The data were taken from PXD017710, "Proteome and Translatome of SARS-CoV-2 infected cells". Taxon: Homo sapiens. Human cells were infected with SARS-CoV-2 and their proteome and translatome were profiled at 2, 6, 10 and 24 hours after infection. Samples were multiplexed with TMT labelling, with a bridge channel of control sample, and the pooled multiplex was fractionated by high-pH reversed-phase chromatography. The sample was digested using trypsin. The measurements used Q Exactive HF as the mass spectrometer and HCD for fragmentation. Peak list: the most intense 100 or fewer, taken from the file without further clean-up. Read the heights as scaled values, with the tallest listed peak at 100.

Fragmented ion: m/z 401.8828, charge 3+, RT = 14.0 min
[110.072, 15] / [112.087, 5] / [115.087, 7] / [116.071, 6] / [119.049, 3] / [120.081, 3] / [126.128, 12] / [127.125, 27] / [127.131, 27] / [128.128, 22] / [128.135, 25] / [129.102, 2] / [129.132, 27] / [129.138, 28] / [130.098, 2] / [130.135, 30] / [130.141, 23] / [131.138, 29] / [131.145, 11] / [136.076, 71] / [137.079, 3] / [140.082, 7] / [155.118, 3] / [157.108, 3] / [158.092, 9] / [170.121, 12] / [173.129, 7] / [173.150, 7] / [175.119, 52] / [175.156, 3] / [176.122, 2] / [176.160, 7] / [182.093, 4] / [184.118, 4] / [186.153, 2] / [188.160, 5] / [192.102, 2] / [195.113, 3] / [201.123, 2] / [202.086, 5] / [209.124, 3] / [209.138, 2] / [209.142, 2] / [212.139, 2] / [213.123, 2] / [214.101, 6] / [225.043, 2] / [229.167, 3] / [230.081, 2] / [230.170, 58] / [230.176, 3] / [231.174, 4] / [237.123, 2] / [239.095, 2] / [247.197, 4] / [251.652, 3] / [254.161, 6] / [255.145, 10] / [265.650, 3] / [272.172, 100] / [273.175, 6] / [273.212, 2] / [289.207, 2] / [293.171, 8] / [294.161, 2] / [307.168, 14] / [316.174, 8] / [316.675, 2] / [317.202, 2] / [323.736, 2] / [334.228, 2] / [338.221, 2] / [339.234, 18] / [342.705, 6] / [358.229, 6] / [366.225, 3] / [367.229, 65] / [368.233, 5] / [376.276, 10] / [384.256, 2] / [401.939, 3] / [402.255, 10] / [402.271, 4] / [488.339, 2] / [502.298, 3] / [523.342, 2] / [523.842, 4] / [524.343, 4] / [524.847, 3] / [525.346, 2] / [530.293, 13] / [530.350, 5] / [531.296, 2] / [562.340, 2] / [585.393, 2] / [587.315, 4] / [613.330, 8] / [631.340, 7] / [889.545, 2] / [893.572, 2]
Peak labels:
* 175.119 = y1
* 272.172 = y2
* 367.229 = b1
* 184.118 = b1^2+
* 530.293 = b2
* 265.650 = b2^2+
* 631.340 = b3
* 316.174 = b3^2+
* 157.108 = y1-H2O
* 158.092 = y1-NH3
* 254.161 = y2-H2O
* 255.145 = y2-NH3
* 613.330 = b3-H2O
* 307.168 = b3-H2O^2+
* 339.234 = a1
* 502.298 = a2
* 173.129 = internal TV-CO
* 201.123 = internal TV
* 110.072 = Imm-H
* 112.087 = Imm-R-NH3
* 136.076 = Imm-Y
* 230.170 = cleaved tag
* 126.128 = reporter ion
* 127.125 = reporter ion
* 127.131 = reporter ion
* 128.128 = reporter ion
* 128.135 = reporter ion
* 129.132 = reporter ion
* 129.138 = reporter ion
* 130.135 = reporter ion
* 130.141 = reporter ion
* 131.138 = reporter ion
* 131.145 = reporter ion
* 137.079 = Imm-Y iso1
* 176.122 = y1 iso1
* 231.174 = cleaved tag iso1
* 273.175 = y2 iso1
* 316.675 = b3^2+ iso1
* 368.233 = b1 iso1
* 531.296 = b2 iso1
Match: (+229.16)-HYTVSDPR, 70%
Precursor neutral mass: 1202.627 Da